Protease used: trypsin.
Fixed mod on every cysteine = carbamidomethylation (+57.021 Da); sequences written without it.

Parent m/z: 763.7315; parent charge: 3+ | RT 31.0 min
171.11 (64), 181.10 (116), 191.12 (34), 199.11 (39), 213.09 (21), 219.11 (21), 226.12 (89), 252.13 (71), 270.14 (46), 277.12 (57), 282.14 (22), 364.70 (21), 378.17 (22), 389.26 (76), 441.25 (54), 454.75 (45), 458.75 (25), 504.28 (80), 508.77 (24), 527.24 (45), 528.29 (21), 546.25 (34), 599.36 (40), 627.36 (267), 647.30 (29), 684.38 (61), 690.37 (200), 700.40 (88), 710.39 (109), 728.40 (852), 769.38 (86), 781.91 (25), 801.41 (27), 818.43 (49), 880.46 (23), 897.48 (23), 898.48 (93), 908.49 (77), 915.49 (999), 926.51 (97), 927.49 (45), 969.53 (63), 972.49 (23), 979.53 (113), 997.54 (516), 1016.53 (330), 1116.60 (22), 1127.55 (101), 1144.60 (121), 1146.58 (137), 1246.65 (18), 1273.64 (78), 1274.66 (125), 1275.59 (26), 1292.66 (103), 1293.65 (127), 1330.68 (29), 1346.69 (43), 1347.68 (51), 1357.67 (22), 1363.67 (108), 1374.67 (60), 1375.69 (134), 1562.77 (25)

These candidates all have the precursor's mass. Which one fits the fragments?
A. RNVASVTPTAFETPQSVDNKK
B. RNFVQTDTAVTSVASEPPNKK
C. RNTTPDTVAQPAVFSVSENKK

Answer: A
Per candidate, the matched b and y ions number 18 for A, 2 for B and 1 for C.

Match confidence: 99%
Identified fragments: 181.10 (int. TP-18), 191.12 (int. AF-28), 199.11 (int. TP), 219.11 (int. AF), 226.12 (int. PQ), 252.13 (int. PTA-18), 270.14 (int. PTA), 277.12 (int. FE), 364.70 (b7(2+)), 378.17 (int. FET), 389.26 (y3), 441.25 (b4), 454.75 (b9-18(2+)), 504.28 (y4), 508.77 (y9(2+)), 527.24 (int. PQSVD), 528.29 (b5), 546.25 (int. PTAFE), 599.36 (a6), 627.36 (b6), 647.30 (int. PTAFET), 690.37 (y6), 710.39 (b7-18), 728.40 (b7), 801.41 (y7-17), 818.43 (y7), 897.48 (y8-18), 898.48 (y8-17), 908.49 (b9-18), 915.49 (y8), 926.51 (b9), 979.53 (b10-18), 997.54 (b10), 1016.53 (y9), 1127.55 (y10-18), 1144.60 (b11), 1273.64 (b12), 1274.66 (y11-18), 1292.66 (y11), 1357.67 (b13-17), 1363.67 (y12)